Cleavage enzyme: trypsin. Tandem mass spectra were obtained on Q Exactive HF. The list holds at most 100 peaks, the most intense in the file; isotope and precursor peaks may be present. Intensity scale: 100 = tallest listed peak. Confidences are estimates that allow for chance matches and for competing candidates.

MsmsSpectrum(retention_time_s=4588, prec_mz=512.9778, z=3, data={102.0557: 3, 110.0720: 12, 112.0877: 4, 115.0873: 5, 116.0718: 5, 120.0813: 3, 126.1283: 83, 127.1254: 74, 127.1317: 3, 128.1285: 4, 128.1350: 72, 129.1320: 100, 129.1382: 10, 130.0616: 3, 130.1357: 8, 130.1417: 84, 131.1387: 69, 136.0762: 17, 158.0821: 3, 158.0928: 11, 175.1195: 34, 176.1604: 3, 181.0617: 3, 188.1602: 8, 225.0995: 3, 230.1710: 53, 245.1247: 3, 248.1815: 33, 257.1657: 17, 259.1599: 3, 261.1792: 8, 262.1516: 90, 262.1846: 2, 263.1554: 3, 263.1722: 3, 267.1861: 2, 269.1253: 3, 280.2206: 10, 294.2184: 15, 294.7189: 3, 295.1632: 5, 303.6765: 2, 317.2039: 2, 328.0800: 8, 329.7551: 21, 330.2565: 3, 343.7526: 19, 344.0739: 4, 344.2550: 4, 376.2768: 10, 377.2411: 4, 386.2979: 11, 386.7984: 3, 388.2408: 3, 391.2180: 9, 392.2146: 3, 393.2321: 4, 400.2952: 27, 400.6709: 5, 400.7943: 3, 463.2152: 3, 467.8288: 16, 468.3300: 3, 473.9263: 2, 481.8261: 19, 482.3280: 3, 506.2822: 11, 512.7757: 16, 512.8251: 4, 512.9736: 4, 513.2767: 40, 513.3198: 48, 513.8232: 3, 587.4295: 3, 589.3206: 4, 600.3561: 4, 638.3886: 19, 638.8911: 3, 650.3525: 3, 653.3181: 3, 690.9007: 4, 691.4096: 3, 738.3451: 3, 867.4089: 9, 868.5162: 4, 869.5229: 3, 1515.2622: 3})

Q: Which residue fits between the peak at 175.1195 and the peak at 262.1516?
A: Here the gap is 87.0321, a match for serine (S) with its residue mass of 87.0320.

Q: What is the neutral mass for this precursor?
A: It is 1535.912 Da, since (m/z − 1.00728) × 3 gives that value.

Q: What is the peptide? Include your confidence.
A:
1) (tmt)-K(tmt)VIYPTDSR, probability 0.98

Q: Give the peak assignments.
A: y1+ at 175.12; y2+ at 262.15; y6+ at 738.35; b1+ at 587.43; b1++ at 294.22; b2++ at 343.75; b3++ at 400.30; b4++ at 481.83; b7++ at 638.39; y1-NH3+ at 158.09; y2-NH3+ at 245.12; R-NH3 immonium at 112.09; Y immonium at 136.08; tag ion at 230.17; reporter at 126.13; reporter at 127.13; reporter at 127.13; reporter at 128.13; reporter at 128.14; reporter at 129.13; reporter at 129.14; reporter at 130.14; reporter at 130.14; reporter at 131.14; y2+ iso1 at 263.16; b1++ iso1 at 294.72; b2++ iso1 at 344.26; b3++ iso1 at 400.79; b4++ iso1 at 482.33; b7++ iso1 at 638.89